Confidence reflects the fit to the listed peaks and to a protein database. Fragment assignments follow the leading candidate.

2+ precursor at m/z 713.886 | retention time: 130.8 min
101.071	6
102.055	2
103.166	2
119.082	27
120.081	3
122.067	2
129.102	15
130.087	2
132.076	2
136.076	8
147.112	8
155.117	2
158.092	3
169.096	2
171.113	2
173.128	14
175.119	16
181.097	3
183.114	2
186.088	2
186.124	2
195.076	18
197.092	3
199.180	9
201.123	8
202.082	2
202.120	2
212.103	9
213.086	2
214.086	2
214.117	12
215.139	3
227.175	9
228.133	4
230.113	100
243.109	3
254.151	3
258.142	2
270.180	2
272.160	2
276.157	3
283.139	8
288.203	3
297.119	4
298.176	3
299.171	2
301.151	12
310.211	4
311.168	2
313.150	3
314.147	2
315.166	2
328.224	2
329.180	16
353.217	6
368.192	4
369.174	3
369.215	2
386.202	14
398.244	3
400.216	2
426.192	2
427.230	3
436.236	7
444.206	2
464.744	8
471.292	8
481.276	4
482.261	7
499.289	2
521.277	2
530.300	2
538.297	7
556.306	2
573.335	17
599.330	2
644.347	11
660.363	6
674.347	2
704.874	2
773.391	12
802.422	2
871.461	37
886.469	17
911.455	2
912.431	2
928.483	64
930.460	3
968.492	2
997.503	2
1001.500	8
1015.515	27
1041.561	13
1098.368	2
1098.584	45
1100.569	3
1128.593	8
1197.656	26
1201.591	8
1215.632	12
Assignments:
175.12	y1
573.34	y5
660.36	y6
871.46	y8
436.24	y8²⁺
928.48	y9
464.74	y9²⁺
1041.56	y10
1098.58	y11
1197.66	y12
599.33	y12²⁺
230.11	b2
329.18	b3
386.20	b4
499.29	b5
556.31	b6
158.09	y1-NH3
427.23	y8-H2O²⁺
911.46	y9-NH3
212.10	b2-H2O
213.09	b2-NH3
311.17	b3-H2O
368.19	b4-H2O
369.17	b4-NH3
481.28	b5-H2O
482.26	b5-NH3
538.30	b6-H2O
202.12	a2
471.29	a5
704.87	precursor-H2O²⁺
171.11	int(GL)
173.13	int(SI-CO)
183.11	int(SI-H2O)
201.12	int(SI)
202.08	int(NS)
215.14	int(IT)
228.13	int(QV)
270.18	int(VGL)
298.18	int(PSI)
101.07	Q immonium
Putative peptide: TQVGLGPNSPSITR
Confidence in the match: very high
Elemental formula: C60H103N19O21; Matched intensity: 59%; Cleavages seen: 8 of 13; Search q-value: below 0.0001

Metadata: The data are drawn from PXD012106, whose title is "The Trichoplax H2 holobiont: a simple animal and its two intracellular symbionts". The sample was obtained from Trichoplax sp. H2. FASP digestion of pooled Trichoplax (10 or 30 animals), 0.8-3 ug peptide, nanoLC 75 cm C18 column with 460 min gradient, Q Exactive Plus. Sample conditions: material: whole animals. The digesting enzyme was trypsin. These are HCD spectra.